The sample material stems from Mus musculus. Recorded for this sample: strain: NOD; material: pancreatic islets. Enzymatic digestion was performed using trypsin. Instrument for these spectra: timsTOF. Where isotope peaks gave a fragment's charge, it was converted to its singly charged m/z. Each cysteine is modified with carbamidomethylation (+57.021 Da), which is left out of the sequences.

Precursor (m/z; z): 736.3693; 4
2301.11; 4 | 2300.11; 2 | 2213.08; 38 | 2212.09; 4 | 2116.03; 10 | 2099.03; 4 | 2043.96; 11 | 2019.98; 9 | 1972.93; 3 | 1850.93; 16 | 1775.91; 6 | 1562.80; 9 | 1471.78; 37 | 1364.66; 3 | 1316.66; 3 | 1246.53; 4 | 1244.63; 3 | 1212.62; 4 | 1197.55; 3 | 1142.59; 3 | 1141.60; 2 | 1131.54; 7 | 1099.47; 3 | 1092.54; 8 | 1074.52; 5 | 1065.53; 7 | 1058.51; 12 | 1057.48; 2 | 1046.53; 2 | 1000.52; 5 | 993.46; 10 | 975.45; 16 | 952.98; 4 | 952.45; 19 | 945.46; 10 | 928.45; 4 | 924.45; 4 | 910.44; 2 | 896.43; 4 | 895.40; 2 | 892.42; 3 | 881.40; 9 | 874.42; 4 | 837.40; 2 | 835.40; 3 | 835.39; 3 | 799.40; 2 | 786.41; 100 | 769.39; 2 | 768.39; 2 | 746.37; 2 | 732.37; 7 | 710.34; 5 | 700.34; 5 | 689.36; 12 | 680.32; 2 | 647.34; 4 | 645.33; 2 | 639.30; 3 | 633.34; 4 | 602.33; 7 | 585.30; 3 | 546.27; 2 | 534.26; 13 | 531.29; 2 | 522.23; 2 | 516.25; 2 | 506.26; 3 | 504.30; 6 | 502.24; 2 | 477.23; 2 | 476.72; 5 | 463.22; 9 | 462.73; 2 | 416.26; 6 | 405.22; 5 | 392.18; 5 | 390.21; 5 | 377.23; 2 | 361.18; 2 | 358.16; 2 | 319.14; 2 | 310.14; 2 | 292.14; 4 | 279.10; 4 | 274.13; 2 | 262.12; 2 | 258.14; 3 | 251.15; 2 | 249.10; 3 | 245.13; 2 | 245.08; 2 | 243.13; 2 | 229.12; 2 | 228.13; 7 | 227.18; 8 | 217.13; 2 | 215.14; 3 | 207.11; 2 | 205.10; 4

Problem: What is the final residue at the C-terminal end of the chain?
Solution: Arginine, i.e. R.

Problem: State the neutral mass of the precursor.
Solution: 2941.448 Da. Working: subtract the proton mass 1.00728 from the m/z, then multiply by 4.

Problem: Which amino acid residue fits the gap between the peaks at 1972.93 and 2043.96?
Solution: Subtraction gives 71.03, which matches the residue mass of alanine (A) (71.04).

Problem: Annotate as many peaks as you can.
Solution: 416.26 = y3 +QIR | 531.29 = y4 +D | 602.33 = y5 +A | 689.36 = y6 +S | 786.41 = y7 +P | 1141.60 = y11 | 1212.62 = y12 +A | 585.30 = y16^3 | 1850.93 = y17 +P | 292.14 = b3 +GPH | 405.22 = b4 +L | 504.30 = b5 +V | 633.34 = b6 +Q[Deamidated] | 835.39 = b8 +SD | 892.42 = b9 +G | 993.46 = b10 +T | 1092.54 = b11 +V | 1972.93 = b19 | 2043.96 = b20 +A | 768.39 = y7-H2O | 769.39 = y7-NH3 | 274.13 = b3-H2O | 975.45 = b10-H2O | 1074.52 = b11-H2O | 377.23 = a4 | 258.14 = internal-GTV | 502.24 = internal-PFWA | 639.30 = internal-PFWAH | 710.34 = internal-PFWAHA

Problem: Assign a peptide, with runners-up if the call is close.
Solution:
  GPHLVQ[Deamidated]SDGTVPFWAHAGNAIPSADQIR: 99%

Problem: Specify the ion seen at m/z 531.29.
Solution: The peak at m/z 531.29 is assigned to y4, which represents the last 4 residues (DQIR), charge 1+.

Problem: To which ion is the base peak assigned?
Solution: Assignment for m/z 786.41: y7, i.e. the last 7 residues (PSADQIR), charge 1+.

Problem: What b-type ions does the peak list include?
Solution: b3, b4, b5, b6, b8, b9, b10, b11, b19 and b20.